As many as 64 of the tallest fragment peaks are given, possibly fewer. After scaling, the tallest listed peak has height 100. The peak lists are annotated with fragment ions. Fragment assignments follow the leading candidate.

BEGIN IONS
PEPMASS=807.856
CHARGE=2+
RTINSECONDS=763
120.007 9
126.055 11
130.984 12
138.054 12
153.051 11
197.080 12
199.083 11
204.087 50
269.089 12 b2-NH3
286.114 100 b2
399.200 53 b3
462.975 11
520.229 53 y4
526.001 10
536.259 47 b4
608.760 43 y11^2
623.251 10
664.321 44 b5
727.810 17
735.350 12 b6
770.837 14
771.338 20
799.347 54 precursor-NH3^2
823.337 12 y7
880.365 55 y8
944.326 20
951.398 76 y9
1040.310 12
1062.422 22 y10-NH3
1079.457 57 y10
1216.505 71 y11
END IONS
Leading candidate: [+57.0215]-NNLHQAGSTDQC[+57.0215]GR
Confidence in the match: 0.75

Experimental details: The origin of the sample is Giardia lamblia ATCC 50803. Sample conditions: material: trophozoite cells; medium: TYI-S-33; strain: WB-C6; genotype: parental, metronidazole sensitive. The protein sample was treated with trypsin for digestion. Mass spectrometer: Q Exactive Plus. Fragmentation method: HCD.